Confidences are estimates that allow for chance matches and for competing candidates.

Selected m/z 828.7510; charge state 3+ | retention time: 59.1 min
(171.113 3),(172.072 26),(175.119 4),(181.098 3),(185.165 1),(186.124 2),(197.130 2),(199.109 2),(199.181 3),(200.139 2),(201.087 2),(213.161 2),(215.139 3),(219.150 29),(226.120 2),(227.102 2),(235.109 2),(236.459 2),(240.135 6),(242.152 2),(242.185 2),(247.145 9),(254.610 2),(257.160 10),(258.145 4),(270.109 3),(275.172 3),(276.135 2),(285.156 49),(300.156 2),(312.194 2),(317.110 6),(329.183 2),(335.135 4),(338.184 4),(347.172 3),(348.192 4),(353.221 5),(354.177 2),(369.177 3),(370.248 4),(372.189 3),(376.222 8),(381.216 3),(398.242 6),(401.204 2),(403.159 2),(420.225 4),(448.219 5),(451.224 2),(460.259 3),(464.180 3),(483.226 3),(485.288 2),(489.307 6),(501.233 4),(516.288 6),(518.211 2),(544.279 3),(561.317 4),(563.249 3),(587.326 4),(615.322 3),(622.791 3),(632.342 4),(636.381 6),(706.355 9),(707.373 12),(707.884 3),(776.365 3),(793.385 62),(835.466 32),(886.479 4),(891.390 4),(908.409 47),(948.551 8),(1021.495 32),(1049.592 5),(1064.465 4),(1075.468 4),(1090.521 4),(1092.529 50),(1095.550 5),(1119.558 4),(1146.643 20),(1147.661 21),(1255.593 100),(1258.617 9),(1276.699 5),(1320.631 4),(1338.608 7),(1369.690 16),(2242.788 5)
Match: FVSNDFQENKEPTIGAAFLTQK
Conf.: near certain
Formula: C112H170N28O36
Mass error: -0.8 ppm
Explained intensity: 21%
Organism: Candida albicans
Precursor neutral mass: 2483.231 Da
Residues whose order the peaks leave open: F1-V2, S3-N4, F6-E11, G15-A17, Q21-K22
Labelled peaks:
mz,ion
275.172,y2
376.222,y3
489.307,y4
636.381,y5
835.466,y8
948.551,y9
1049.592,y10
1146.643,y11
1119.558,y20 2+
247.145,b2
448.219,b4
563.249,b5
1338.608,b11
257.160,y2-H2O
258.145,y2-NH3
381.216,y7-NH3 2+
516.288,y10-H2O 2+
219.150,a2
420.225,a4

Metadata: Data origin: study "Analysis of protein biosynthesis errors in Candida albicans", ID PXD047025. This sample is of Candida albicans origin. The sample: strain: T0; genotype: wild type; material: cells; medium: YPD; time: exponential phase (OD 1.0-1.5). Digestion of the proteins employed trypsin. Instrument used: Q Exactive.